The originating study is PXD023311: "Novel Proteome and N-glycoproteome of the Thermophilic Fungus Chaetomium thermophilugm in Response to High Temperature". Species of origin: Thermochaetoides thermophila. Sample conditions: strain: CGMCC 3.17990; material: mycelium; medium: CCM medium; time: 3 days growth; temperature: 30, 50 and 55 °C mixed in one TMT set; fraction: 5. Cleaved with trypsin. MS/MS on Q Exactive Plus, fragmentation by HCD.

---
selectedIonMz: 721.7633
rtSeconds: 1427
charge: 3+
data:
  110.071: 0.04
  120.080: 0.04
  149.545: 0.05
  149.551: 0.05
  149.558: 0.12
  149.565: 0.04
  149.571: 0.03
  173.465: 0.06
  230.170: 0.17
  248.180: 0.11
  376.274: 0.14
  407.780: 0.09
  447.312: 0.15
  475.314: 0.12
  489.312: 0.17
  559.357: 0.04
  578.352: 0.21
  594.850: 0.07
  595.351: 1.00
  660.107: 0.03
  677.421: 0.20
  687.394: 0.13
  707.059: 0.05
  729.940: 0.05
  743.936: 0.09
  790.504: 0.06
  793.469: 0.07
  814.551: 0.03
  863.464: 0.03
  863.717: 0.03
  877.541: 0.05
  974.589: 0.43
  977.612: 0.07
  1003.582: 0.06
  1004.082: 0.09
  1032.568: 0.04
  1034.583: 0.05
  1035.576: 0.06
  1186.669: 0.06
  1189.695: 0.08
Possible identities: {"(tmt)-LK(tmt)NYPDPSIVMAK(tmt)": 0.99}
Modified residues: a TMT 6/10/11-plex tag on the N-terminus, a TMT 6/10/11-plex tag on K2 and a TMT 6/10/11-plex tag on K13 | Chemical formula: C91[13C]12H170N19[15N]3O25S | Precursor error: -2.8 ppm | Matched intensity: 72% | Species: Chaetomium thermophilum | Measured neutral mass: 2162.268 Da | Residues whose order the peaks leave open: L1-N3, P5-D6
Marked peaks: whole tag at 230.17 | y1 at 376.27 | b3(2+) at 407.78 | y2 at 447.31 | b4(2+) at 489.31 | y3 at 578.35 | b6(2+) at 595.35 | y4 at 677.42 | b8(2+) at 687.39 | b9(2+) at 743.94 | y5 at 790.50 | b10(2+) at 793.47 | b3 at 814.55 | y6 at 877.54 | y7 at 974.59 | b4 at 977.61 | y9 at 1186.67 | b6 at 1189.70